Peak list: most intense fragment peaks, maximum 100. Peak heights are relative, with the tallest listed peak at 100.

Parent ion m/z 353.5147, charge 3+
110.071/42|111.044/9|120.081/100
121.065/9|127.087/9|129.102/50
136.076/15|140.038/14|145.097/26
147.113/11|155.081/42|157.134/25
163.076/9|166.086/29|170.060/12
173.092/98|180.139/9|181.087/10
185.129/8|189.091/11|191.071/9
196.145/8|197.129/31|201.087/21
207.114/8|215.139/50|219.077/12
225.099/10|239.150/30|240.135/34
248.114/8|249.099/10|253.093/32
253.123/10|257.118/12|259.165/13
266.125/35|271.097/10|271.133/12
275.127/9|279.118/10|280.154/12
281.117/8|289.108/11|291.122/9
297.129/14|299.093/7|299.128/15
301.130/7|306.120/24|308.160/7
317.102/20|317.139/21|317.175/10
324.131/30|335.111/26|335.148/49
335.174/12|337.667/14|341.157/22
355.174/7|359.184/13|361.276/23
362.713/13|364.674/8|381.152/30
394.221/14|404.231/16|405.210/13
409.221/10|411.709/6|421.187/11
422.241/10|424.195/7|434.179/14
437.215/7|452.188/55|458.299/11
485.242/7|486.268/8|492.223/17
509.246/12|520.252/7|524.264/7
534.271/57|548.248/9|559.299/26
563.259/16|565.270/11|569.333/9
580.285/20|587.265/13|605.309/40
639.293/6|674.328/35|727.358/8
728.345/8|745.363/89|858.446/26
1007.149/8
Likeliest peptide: AELADHQKF, probability 0.99
Calculated monoisotopic mass: 1057.5193 Da
Explained intensity: 37%
Bonds covered: 6 of 8
Measured neutral mass: 1057.522 Da
What each peak is:
166.09,y1
422.24,y3
559.30,y4
280.15,y4++
674.33,y5
337.67,y5++
745.36,y6
858.45,y7
201.09,b2
404.23,y3-H2O
405.21,y3-NH3
727.36,y6-H2O
728.35,y6-NH3
364.67,y6-NH3++
485.24,y8-H2O++
173.09,a2
324.13,int ADH
381.15,int DHQ
394.22,int HQK
437.22,int LADH
452.19,int ADHQ
509.25,int DHQK
110.07,immonium H
120.08,immonium F

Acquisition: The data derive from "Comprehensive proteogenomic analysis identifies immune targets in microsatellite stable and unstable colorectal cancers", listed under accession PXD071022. Sample source (organism): Homo sapiens. Sample details: material: primary tumor tissue (sigmoid colon); clinical group: colon adenocarcinoma; extract: HLA class I peptides (W6/32 immunoprecipitation). Protease treatment was omitted before the peptides were measured. For these measurements the instrument was Orbitrap Ascend.